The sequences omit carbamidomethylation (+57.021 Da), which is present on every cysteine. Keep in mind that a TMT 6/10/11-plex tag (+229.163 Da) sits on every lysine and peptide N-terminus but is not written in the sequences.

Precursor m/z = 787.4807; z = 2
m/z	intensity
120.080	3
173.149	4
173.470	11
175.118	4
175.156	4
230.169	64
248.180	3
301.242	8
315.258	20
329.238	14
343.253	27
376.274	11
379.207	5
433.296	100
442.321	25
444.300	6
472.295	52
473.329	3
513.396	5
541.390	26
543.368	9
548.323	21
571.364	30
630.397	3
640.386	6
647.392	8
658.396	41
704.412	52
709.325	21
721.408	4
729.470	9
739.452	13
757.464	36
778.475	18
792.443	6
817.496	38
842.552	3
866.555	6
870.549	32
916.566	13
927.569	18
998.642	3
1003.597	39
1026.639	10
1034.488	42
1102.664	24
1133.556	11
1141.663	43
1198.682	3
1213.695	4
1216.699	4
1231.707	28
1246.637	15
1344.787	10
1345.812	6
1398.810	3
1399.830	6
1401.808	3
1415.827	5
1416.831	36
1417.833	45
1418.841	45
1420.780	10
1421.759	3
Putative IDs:
1. IEVSVLGVDGK (prob. 99%)
Calculated monoisotopic mass: 1572.9493 Da | Error: -1.5 ppm | Matched intensity: 66% | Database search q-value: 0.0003 | Neutral mass: 1572.947 Da | Order taken from the database: none
Peak labels:
230.169 → intact tag
315.258 → a1
343.253 → b1
376.274 → y1
433.296 → y2
444.300 → a2
472.295 → b2
543.368 → a3
548.323 → y3
571.364 → b3
630.397 → a4
640.386 → b4-H2O
647.392 → y4
658.396 → b4
704.412 → y5
729.470 → a5
739.452 → b5-H2O
757.464 → b5
778.475 → prec-H2O++
817.496 → y6
842.552 → a6
870.549 → b6
916.566 → y7
927.569 → b7
998.642 → a8
1003.597 → y8
1026.639 → b8
1102.664 → y9
1141.663 → b9
1198.682 → b10
1213.695 → y10-H2O
1231.707 → y10
Likely also present: VLVPIDSNEFGR, charge 2, m/z 787.94; its peaks: y1 175.118, y3 379.207, b2 442.321, b3 541.390, y6 709.325, b6 866.555, y9 1034.488, y10 1133.556, y11 1246.637

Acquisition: The sample was sourced from Thermochaetoides thermophila. Sample details: strain: CGMCC 3.17990; material: mycelium; medium: CCM medium; time: 3 days growth; temperature: 30, 50 and 55 °C mixed in one TMT set; fraction: 4. Protein cleavage by trypsin. The mass spectrometer used was Q Exactive Plus, with HCD as the fragmentation method.